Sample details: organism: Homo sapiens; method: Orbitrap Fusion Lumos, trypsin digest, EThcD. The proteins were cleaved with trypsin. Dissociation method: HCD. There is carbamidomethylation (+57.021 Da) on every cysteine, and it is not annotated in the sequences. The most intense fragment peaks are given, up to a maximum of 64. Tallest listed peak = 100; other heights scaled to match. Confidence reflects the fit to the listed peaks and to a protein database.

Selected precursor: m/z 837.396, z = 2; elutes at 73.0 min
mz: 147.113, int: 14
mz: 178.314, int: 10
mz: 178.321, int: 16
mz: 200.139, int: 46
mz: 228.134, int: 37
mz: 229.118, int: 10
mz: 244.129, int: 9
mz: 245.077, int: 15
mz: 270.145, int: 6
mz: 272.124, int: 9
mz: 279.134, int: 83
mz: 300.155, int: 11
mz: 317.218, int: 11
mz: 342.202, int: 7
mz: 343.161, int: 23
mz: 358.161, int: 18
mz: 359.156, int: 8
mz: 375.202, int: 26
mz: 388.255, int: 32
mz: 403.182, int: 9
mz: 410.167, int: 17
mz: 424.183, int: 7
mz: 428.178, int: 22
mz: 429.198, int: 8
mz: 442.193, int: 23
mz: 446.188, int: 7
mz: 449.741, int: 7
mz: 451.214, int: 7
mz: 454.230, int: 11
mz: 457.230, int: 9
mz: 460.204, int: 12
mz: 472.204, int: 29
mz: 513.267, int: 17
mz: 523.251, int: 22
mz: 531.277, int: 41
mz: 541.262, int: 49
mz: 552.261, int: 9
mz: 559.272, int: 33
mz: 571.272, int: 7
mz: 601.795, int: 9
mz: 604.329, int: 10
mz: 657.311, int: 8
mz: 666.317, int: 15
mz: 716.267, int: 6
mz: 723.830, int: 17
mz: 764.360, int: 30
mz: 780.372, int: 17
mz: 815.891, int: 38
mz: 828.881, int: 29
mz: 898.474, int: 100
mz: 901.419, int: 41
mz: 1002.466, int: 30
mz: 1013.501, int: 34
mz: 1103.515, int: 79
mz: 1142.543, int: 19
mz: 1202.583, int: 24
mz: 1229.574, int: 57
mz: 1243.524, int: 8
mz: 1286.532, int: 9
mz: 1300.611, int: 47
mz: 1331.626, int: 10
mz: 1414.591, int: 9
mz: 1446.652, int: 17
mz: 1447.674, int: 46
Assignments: a2 = 200.139, y8 = 901.419, b2 = 228.134, y4 = 388.255, y7 = 764.360, precursor-NH3 2+ = 828.881, y14 2+ = 780.372, y13 = 1446.652, y13 2+ = 723.830, y1 = 147.113, y3 = 317.218, y6 = 604.329, b11 = 1286.532, b13 = 1414.591, y8 2+ = 451.214
Shortlist: {"(carb)-ALSEVTEHCTDAGLK": "likely, 75%"}
Neutral mass: 1672.777 Da